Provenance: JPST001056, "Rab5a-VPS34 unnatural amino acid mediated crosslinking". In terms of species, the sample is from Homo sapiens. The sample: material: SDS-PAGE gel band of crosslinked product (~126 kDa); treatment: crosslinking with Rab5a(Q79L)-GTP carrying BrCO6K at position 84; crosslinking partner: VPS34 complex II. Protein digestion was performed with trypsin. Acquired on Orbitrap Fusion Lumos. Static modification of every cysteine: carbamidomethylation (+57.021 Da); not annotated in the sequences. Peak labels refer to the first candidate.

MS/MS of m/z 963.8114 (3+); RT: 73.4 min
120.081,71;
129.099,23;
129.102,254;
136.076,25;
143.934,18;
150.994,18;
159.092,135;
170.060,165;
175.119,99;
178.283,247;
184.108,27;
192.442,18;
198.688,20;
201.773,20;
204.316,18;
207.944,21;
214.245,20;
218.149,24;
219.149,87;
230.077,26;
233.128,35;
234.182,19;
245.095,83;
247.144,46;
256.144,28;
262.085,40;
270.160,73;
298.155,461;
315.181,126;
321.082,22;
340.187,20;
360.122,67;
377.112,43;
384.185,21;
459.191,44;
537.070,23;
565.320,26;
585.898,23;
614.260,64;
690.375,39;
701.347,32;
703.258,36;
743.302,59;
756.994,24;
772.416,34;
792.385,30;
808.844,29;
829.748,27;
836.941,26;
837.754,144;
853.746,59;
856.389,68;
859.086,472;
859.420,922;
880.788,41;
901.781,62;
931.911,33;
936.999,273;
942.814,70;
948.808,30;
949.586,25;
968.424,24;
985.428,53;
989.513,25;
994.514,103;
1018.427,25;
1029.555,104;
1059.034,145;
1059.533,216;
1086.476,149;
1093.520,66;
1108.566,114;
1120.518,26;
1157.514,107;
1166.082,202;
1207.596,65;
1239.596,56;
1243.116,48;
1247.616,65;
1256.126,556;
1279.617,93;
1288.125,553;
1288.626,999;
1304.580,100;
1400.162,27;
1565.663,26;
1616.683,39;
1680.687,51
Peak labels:
175.119,y1
772.416,y13^2
836.941,y14^2
936.999,y16^2
994.514,y17^2
1059.034,y18^2
1108.566,y19^2
1166.082,y20^2
1239.596,y21^2
1288.125,y22^2
859.086,y22^3
901.781,y23^3
315.181,b2
989.513,y8-NH3
1207.596,y21-CH4SO^2
1256.126,y22-CH4SO^2
1279.617,y22-NH3^2
298.155,b2-NH3
360.122,int PM[Oxidation]D
459.191,int PM[Oxidation]DV
703.258,int PM[Oxidation]DVED
136.076,imm(Y)
159.092,imm(W)
859.420,y22^3 isotope
1059.533,y18^2 isotope
1288.626,y22^2 isotope
Assignment: WKPM[Oxidation]DVEDSLELLSSHYTNPTVRR 0.90
Modified residues: oxidation on M4; Molecular formula: C126H197N35O41S; Mass error: -0.1 ppm; Explained intensity: 64%; Source protein: Phosphatidylinositol 3-kinase catalytic subunit type 3 (PIK3C3, Q8NEB9); Location: 355-378; Taxon: Homo sapiens; Precursor neutral mass: 2888.412 Da; Stretches of unproven order: S9-L10, L12-R23